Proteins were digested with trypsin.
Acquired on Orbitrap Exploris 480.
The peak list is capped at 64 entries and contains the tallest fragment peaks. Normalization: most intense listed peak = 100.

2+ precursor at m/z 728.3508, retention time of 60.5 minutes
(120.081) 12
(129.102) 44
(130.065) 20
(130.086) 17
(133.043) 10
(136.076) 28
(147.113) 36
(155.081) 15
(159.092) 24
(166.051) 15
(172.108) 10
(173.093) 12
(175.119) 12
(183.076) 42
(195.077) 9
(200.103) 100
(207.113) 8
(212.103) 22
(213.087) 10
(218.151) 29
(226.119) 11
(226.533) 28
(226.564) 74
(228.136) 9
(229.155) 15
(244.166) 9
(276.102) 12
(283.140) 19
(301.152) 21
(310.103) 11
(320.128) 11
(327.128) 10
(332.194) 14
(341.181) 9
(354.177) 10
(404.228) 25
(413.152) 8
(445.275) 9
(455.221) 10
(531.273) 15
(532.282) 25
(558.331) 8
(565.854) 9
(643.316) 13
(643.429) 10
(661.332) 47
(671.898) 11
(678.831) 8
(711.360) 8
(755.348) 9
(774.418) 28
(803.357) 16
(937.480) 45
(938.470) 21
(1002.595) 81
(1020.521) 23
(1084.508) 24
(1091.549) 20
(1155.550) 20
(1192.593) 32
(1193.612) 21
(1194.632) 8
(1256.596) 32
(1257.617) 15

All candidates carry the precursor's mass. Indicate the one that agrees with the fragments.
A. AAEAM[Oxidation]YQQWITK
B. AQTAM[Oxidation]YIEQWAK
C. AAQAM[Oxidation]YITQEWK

Choose B, AQTAM[Oxidation]YIEQWAK.

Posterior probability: 99%
Marked peaks: 147.113 (y(1) +K), 218.151 (y(2) +A), 404.228 (y(3) +W), 532.282 (y(4) +Q), 661.332 (y(5) +E), 774.418 (y(6) +I), 937.480 (y(7) +Y), 1084.508 (y(8) +M[Oxidation]), 1155.550 (y(9) +A), 1256.596 (y(10) +T), 200.103 (b(2) +AQ), 301.152 (b(3) +T), 129.102 (y(1)-H2O), 130.086 (y(1)-NH3), 643.316 (y(5)-H2O), 1020.521 (y(8)-CH4SO), 1091.549 (y(9)-CH4SO), 1192.593 (y(10)-CH4SO), 183.076 (b(2)-NH3), 283.140 (b(3)-H2O), 354.177 (b(4)-H2O), 172.108 (a(2)), 155.081 (internal TA-H2O), 173.093 (internal TA), 320.128 (internal TAM[Oxidation]), 136.076 (Y immonium), 159.092 (W immonium)